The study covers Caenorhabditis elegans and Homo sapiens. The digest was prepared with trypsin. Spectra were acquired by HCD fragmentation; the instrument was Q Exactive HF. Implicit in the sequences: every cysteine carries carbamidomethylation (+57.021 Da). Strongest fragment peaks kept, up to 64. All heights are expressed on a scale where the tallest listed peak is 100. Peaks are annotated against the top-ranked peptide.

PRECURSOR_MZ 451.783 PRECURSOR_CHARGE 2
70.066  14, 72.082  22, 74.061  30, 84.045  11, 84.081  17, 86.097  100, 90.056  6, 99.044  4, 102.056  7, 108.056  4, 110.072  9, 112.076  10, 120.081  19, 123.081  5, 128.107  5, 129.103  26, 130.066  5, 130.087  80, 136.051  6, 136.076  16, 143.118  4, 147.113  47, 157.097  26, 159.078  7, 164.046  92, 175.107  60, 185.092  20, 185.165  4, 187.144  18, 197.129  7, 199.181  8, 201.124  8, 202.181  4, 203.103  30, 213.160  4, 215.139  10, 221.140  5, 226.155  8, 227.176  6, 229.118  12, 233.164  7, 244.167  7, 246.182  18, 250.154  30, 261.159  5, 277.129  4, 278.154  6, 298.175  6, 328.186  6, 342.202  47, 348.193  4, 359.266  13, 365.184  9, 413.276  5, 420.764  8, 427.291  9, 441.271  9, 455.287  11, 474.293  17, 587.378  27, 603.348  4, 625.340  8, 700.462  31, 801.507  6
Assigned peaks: 147.11 [y1] | 246.18 [y2] | 359.27 [y3] | 474.29 [y4] | 587.38 [y5] | 700.46 [y6] | 801.51 [y7] | 203.10 [b2] | 129.10 [y1-H2O] | 130.09 [y1-NH3] | 185.09 [b2-H2O] | 298.18 [b3-H2O] | 74.06 [a1] | 175.11 [a2] | 185.17 [internal LV-CO] | 187.14 [internal TL-CO] | 197.13 [internal TL-H2O] | 199.18 [internal LL-CO] | 201.12 [internal LD-CO] | 213.16 [internal LV] | 215.14 [internal TL] | 227.18 [internal LL] | 229.12 [internal LD] | 328.19 [internal DLV] | 342.20 [internal LLD] | 441.27 [internal LDLV] | 455.29 [internal LLDL] | 72.08 [immonium V] | 84.08 [immonium K-NH3] | 86.10 [immonium L/I]
Matches:
1. TTLLDLVK (confident)
Formula: C41H75N9O13; Calculated monoisotopic mass: 901.5484 Da; Matched intensity: 65%; Protein match: Endoplasmic reticulum junction formation protein lunapark-1 (lnp-1, Q17667); Location: 112-119; Protein's organism: Caenorhabditis elegans; Order not fixed by the main ion series: none